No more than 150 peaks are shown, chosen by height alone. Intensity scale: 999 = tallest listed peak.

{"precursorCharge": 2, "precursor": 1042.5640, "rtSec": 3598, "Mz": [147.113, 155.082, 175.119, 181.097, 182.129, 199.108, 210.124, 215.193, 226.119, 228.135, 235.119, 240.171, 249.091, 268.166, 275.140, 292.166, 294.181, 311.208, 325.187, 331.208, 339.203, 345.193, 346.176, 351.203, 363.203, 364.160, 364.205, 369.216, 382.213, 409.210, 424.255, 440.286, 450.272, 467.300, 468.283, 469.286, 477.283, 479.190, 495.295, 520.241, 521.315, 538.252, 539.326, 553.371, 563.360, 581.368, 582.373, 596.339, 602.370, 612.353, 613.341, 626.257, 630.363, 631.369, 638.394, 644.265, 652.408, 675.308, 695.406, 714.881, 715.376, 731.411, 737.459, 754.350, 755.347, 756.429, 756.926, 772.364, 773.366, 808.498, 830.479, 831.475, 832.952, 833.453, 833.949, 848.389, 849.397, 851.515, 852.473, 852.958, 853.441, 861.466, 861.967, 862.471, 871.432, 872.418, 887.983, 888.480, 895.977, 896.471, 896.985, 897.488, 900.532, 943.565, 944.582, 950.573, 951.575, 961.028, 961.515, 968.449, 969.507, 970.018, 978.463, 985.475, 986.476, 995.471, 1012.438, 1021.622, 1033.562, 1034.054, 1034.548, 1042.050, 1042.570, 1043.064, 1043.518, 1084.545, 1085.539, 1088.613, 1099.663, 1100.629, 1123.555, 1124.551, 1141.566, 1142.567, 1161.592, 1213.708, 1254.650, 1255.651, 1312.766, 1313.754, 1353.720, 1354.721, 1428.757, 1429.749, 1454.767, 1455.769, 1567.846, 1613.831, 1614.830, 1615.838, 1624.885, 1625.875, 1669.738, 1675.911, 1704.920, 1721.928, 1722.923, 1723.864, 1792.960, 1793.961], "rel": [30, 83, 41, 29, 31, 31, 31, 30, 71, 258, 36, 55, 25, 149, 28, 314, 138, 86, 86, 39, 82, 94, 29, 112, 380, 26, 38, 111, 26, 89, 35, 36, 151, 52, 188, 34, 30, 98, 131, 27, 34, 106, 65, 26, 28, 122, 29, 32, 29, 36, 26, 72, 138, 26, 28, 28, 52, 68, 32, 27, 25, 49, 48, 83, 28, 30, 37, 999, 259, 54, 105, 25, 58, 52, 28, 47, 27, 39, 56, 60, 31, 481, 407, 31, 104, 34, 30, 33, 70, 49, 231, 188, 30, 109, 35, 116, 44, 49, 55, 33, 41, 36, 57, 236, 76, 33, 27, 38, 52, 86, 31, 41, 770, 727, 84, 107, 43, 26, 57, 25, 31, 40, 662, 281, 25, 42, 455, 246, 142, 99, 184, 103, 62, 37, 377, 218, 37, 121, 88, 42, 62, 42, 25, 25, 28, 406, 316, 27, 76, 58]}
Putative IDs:
#1 YKAPGITVIGVNVPHEDFK (prob. 0.99)
Mods: none | Matched intensity: 77% | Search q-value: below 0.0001 | From protein: Mitochondrial Processing Peptidase alpha subunit (MPP, D8LCU2) | Residues: 230-248 | Species: Ectocarpus siliculosus
Peaks accounted for: 147.113 -> y1 | 294.181 -> y2 | 409.210 -> y3 | 538.252 -> y4 | 675.308 -> y5 | 772.364 -> y6 | 871.432 -> y7 | 985.475 -> y8 | 1084.545 -> y9 | 1141.566 -> y10 | 1254.650 -> y11 | 1353.720 -> y12 | 1454.767 -> y13 | 1567.846 -> y14 | 1624.885 -> y15 | 1721.928 -> y16 | 861.466 -> y16 2+ | 1792.960 -> y17 | 896.985 -> y17 2+ | 961.028 -> y18 2+ | 292.166 -> b2 | 363.203 -> b3 | 630.363 -> b6 | 731.411 -> b7 | 830.479 -> b8 | 943.565 -> b9 | 1099.663 -> b11 | 1312.766 -> b13 | 1675.911 -> b16 | 895.977 -> b17 2+ | 969.507 -> b18 2+ | 520.241 -> y4-H2O | 754.350 -> y6-H2O | 968.449 -> y8-NH3 | 1123.555 -> y10-H2O | 852.958 -> y16-NH3 2+ | 887.983 -> y17-H2O 2+ | 275.140 -> b2-NH3 | 345.193 -> b3-H2O | 346.176 -> b3-NH3 | 612.353 -> b6-H2O | 613.341 -> b6-NH3 | 602.370 -> a6 | 1033.562 -> prec-H2O 2+ | 1034.054 -> prec-NH3 2+ | 1042.570 -> prec 2+ | 155.082 -> int PG | 226.119 -> int APG | 235.119 -> int PH | 268.166 -> int PGI | 339.203 -> int APGI | 364.160 -> int PHE | 369.216 -> int PGIT | 468.283 -> int PGITV | 479.190 -> int PHED | 581.368 -> int PGITVI | 626.257 -> int PHEDF | 364.205 -> b3 13C | 469.286 -> int PGITV 13C | 582.373 -> int PGITVI 13C | 631.369 -> b6 13C | 755.347 -> y6-H2O 13C | 773.366 -> y6 13C | 861.967 -> y16 2+ 13C | 862.471 -> y16 2+ 13C2 | 888.480 -> y17-H2O 2+ 13C | 896.471 -> b17 2+ 13C | 897.488 -> y17 2+ 13C | 986.476 -> y8 13C | 1034.548 -> prec-NH3 2+ 13C | 1043.064 -> prec 2+ 13C | 1124.551 -> y10-H2O 13C | 1142.567 -> y10 13C | 1255.651 -> y11 13C | 1354.721 -> y12 13C | 1455.769 -> y13 13C | 1625.875 -> y15 13C | 1722.923 -> y16 13C | 1793.961 -> y17 13C

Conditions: Biological source: Ectocarpus siliculosus. Recorded for this sample: strain: Ec32; material: histones from isolated nuclei; extract: acid-extracted histones, SDS-PAGE gel band, protease digest. The proteins had been digested by trypsin. Fragmentation by HCD; spectra measured on Q Exactive HF-X.